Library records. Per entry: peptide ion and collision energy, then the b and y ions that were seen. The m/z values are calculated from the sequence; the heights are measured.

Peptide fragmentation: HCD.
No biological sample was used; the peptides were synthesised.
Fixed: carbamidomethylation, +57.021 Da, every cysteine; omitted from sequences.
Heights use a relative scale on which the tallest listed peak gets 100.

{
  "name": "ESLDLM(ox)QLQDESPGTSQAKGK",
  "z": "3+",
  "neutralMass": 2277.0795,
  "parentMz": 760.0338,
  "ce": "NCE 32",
  "mzs": [147.113, 204.134, 217.082, 332.229, 403.266, 437.243, 445.193, 480.759, 618.357, 666.823, 723.365, 776.426, 860.912, 873.479, 917.454, 960.511, 974.968, 1204.580, 1332.639],
  "intensities": [15, 33, 20, 12, 12, 72, 11, 23, 22, 20, 25, 21, 30, 100, 22, 33, 12, 28, 15],
  "ion": ["y1", "y2", "b2", "y3", "y4", "y9²⁺", "b4", "y10²⁺", "y6", "y13²⁺", "y14²⁺", "y8", "y16²⁺", "y9", "y17²⁺", "y10", "y18²⁺", "y12", "y13"]
}

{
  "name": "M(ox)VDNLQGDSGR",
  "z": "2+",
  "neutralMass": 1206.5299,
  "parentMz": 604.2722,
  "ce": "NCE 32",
  "mzs": [175.119, 232.140, 247.111, 310.143, 319.172, 362.138, 366.685, 423.707, 434.199, 476.181, 481.220, 491.221, 589.265, 619.279, 717.324, 732.363, 846.406, 961.433, 1060.502],
  "intensities": [4, 5, 32, 1, 49, 16, 1, 1, 8, 13, 1, 69, 17, 71, 1, 32, 45, 100, 11],
  "ion": ["y1", "y2", "b2", "y6²⁺", "y3", "b3", "y7²⁺", "y8²⁺", "y4", "b4", "y9²⁺", "y5", "b5", "y6", "b6", "y7", "y8", "y9", "y10"]
}

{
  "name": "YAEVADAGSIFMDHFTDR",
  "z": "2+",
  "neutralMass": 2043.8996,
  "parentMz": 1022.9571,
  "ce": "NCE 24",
  "mzs": [175.119, 364.150, 463.219, 538.262, 649.283, 675.321, 698.819, 790.348, 791.851, 841.386, 905.907, 921.388, 1068.457, 1181.541, 1268.573, 1325.594, 1396.631, 1507.652, 1511.658, 1582.695],
  "intensities": [20, 69, 37, 29, 24, 39, 37, 55, 49, 51, 61, 29, 100, 28, 45, 61, 63, 31, 80, 87],
  "ion": ["y1", "b3", "b4", "y4", "b6", "y5", "y12²⁺", "y6", "y14²⁺", "y15²⁺", "y16²⁺", "y7", "y8", "y9", "y10", "y11", "y12", "b14", "y13", "y14"]
}

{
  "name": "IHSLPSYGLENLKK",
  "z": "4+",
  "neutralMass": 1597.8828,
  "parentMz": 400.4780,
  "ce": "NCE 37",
  "mzs": [147.113, 251.150, 275.208, 338.182, 372.734, 388.292, 451.266, 482.777, 502.335, 548.319, 631.377, 744.461, 801.483],
  "intensities": [36, 100, 41, 88, 7, 16, 29, 2, 24, 2, 52, 6, 22],
  "ion": ["y1", "b2", "y2", "b3", "y6²⁺", "y3", "b4", "y8²⁺", "y4", "b5", "y5", "y6", "y7"]
}

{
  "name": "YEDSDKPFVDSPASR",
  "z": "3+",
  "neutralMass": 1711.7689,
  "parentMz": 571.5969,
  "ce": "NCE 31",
  "mzs": [175.119, 215.624, 259.140, 293.113, 333.188, 408.140, 430.241, 488.248, 517.273, 552.296, 609.809, 632.300, 653.325, 710.839, 731.368, 775.360, 878.437, 975.489, 982.415],
  "intensities": [3, 11, 4, 31, 4, 6, 24, 11, 43, 14, 4, 40, 12, 61, 14, 26, 8, 100, 3],
  "ion": ["y1", "y4²⁺", "y5²⁺", "b2", "y3", "b3", "y4", "y9²⁺", "y5", "y10²⁺", "y11²⁺", "y6", "y12²⁺", "y13²⁺", "y7", "y14²⁺", "y8", "y9", "b8"]
}

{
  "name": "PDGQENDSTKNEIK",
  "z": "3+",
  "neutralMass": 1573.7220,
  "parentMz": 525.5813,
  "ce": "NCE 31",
  "mzs": [147.113, 213.087, 260.197, 270.108, 316.192, 366.716, 389.239, 398.167, 410.232, 467.746, 503.282, 524.767, 527.210, 589.288, 593.752, 631.377, 641.253, 653.318, 658.273, 681.828, 714.815, 732.425, 739.342, 756.279, 819.457, 843.312, 934.484, 944.359, 1048.527, 1072.454, 1177.570, 1315.540],
  "intensities": [43, 33, 53, 8, 2, 4, 3, 13, 25, 5, 14, 11, 12, 18, 6, 11, 8, 6, 38, 76, 4, 11, 100, 14, 11, 2, 6, 2, 7, 3, 5, 2],
  "ion": ["y1", "b2", "y2", "b3", "y5²⁺", "y6²⁺", "y3", "b4", "y7²⁺", "y8²⁺", "y4", "y9²⁺", "b5", "y10²⁺", "b11²⁺", "y5", "b6", "y11²⁺", "b12²⁺", "y12²⁺", "b13²⁺", "y6", "y13²⁺", "b7", "y7", "b8", "y8", "b9", "y9", "b10", "y10", "b12"]
}

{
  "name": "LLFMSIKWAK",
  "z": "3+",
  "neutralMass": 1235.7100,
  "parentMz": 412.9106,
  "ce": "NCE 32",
  "mzs": [147.113, 218.150, 227.175, 366.724, 404.229, 432.244, 505.778, 532.324, 562.320, 645.408, 732.440, 863.481, 1010.549],
  "intensities": [29, 15, 17, 12, 54, 22, 27, 32, 10, 19, 100, 59, 10],
  "ion": ["y1", "y2", "b2", "y6²⁺", "y3", "y7²⁺", "y8²⁺", "y4", "y9²⁺", "y5", "y6", "y7", "y8"]
}

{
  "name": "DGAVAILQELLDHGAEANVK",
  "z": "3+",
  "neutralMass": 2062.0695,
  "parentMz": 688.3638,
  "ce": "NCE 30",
  "mzs": [147.113, 173.056, 244.093, 246.181, 343.161, 360.224, 413.214, 414.198, 431.261, 470.728, 527.270, 527.282, 560.304, 583.812, 631.341, 648.333, 688.362, 688.364, 712.362, 768.904, 816.915, 825.446, 860.965, 910.499, 940.448, 946.018, 1053.532, 1166.616, 1295.659, 1423.718],
  "intensities": [11, 30, 78, 5, 18, 4, 3, 18, 9, 1, 11, 11, 3, 6, 3, 11, 35, 35, 22, 68, 1, 61, 100, 40, 17, 1, 13, 10, 8, 3],
  "ion": ["y1", "b2", "b3", "y2", "b4", "y3", "y8²⁺", "b5", "y4", "y9²⁺", "y10²⁺", "b6", "y5", "y11²⁺", "y6", "y12²⁺", "y7", "b13²⁺", "y13²⁺", "y14²⁺", "b16²⁺", "y15²⁺", "y16²⁺", "y17²⁺", "y9", "y18²⁺", "y10", "y11", "y12", "y13"]
}